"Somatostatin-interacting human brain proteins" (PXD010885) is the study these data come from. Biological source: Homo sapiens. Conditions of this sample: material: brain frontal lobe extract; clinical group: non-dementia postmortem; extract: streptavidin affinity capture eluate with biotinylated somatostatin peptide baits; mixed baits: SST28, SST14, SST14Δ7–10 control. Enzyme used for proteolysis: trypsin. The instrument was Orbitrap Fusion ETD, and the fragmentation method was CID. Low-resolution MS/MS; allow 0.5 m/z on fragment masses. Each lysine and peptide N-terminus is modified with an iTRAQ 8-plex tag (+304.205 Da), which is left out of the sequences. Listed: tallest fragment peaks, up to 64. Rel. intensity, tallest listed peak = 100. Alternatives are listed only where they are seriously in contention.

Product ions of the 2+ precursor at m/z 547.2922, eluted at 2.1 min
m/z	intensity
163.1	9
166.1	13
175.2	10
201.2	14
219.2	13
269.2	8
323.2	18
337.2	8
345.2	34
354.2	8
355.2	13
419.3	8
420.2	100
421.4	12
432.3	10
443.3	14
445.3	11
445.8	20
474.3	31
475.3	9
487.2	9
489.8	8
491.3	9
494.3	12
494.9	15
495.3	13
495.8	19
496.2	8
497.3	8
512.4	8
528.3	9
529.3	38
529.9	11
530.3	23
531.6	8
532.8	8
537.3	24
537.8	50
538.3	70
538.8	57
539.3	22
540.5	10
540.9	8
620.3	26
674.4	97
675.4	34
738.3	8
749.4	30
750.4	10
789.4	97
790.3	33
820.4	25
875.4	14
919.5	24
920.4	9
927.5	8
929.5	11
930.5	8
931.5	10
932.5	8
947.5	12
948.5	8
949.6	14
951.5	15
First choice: DAEEAVR (confidence 0.95)
PTMs: only the fixed ones
Calculated monoisotopic mass: 1092.5718 Da
Error: -1.8 ppm
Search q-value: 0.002
Species: Homo sapiens
Residues whose order the peaks leave open: none
Identified fragments: {"175.2": "y1", "345.2": "y3", "420.2": "b1", "421.4": "b1 13C", "474.3": "y4", "475.3": "y4 13C", "491.3": "b2", "538.3": "precursor-18(2+)", "620.3": "b3", "674.4": "y6", "675.4": "y6 13C", "749.4": "b4", "750.4": "b4 13C", "820.4": "b5", "919.5": "b6", "920.4": "b6 13C"}